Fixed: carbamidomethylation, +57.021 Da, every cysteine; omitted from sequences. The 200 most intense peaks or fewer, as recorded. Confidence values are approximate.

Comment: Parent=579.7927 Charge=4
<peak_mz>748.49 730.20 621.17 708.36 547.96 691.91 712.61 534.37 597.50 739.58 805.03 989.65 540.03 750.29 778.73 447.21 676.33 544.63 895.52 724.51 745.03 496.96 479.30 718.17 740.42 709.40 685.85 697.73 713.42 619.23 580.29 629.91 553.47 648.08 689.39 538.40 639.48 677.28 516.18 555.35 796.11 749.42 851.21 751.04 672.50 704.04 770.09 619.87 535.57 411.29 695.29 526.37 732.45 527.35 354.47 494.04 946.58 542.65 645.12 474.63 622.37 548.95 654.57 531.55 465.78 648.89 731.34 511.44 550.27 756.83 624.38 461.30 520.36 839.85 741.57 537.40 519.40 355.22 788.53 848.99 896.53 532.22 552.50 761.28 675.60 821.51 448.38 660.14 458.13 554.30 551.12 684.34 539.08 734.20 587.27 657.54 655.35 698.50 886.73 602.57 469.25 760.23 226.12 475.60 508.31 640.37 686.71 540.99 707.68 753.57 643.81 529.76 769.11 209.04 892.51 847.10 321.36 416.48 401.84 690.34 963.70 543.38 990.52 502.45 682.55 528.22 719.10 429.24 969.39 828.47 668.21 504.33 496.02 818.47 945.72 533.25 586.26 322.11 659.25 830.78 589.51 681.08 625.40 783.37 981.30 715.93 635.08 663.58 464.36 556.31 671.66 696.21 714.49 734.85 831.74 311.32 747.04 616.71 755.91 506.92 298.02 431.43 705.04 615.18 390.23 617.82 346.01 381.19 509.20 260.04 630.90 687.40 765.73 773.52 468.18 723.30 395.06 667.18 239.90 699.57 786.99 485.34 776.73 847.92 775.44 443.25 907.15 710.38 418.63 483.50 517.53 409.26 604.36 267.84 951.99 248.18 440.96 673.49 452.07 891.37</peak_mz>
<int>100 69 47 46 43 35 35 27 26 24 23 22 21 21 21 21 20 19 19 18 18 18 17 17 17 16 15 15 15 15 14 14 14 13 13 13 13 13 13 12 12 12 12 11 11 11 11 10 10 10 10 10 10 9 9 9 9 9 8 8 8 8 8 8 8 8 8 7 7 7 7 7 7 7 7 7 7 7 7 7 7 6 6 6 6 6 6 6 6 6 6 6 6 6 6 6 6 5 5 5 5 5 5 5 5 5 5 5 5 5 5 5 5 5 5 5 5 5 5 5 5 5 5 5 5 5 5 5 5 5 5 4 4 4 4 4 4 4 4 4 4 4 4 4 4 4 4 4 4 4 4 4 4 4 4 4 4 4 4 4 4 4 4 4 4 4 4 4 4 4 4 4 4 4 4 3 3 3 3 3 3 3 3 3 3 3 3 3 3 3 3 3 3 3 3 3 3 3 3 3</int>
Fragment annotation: b14++ (748.49) | y21+++ (730.20) | y6+ (621.17) | y7+ (708.36) | b13++ (712.61) | y5+ (534.37) | b15++ (805.03) | y19++ (989.65) | y4+ (447.21) | y13++ (676.33) | y17++ (895.52) | y14++ (745.03) | y7+ isotope (709.40) | y12++ (619.23) | b6+ (624.38) | y4+ isotope (448.38) | b2+ (226.12) | b8+ (828.47) | y3+ (390.23)
Peptide: KPLSTPGFHNSEEAISSSGSKR - 99%
Modifications: none | Formula: C98H158N30O35 | Precursor error: -3.8 ppm | Explained intensity: 28% | Cleavages seen: 15 of 21 | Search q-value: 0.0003

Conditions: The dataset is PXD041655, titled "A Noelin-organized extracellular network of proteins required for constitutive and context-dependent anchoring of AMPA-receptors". The study covers Mus musculus and Rattus norvegicus. Sample details: method: Orbitrap Elite, nanoLC-MS/MS, CID top-10, positive; genotype: Noelin-1/2/3 triple knockout; treatment: affinity purification with anti-GluA1-4 antibody mix. Enzyme: trypsin. Method used for fragmentation: CID. Fragment m/z values are accurate only to about 0.5.